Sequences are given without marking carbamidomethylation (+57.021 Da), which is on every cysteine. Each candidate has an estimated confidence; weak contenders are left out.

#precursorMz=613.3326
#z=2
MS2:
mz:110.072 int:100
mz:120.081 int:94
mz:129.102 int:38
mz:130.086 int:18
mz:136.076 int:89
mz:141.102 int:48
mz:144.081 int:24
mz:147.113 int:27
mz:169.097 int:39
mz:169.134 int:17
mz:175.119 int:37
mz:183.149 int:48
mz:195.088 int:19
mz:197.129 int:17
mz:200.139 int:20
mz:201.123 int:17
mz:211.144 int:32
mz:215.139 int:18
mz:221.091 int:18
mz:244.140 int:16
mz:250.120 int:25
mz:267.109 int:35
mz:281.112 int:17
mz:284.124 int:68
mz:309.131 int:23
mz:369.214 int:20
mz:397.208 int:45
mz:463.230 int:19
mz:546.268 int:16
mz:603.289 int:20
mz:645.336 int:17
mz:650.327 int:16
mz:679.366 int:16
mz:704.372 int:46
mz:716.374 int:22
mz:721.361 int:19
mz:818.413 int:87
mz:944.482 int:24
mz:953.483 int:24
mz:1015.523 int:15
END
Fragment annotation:
imm. H: 110.072
imm. Y: 136.076
int PAD: 284.124
a2: 183.149
b4: 397.208
b2: 211.144
y8: 944.482
int GHN: 309.131
y6: 716.374
y5: 603.289
a4: 369.214
y4: 546.268
y9: 1015.523
Interpretation: LPADIIGHNYI
P(correct): 99%
Modified residues: none; Calculated mass: 1224.6503 Da; Precursor mass error: +0.3 ppm; Matched intensity: 40%; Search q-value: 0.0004; Order taken from the database: L1-P2, H8-I11

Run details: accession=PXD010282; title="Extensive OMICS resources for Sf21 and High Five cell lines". Organisms in this study: Spodoptera frugiperda and Trichoplusia ni. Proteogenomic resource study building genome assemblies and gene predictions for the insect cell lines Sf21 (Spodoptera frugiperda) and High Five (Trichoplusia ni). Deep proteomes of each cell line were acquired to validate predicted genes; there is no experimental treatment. Sample conditions: strain: Sf21; material: cells; extract: tryptic peptides, high pH reversed-phase prefractionated; method: MaxQuant Andromeda peak list, HCD FTMS. The peptides result from digestion with trypsin. The software merged each recognised isotope cluster into one peak at charge 1.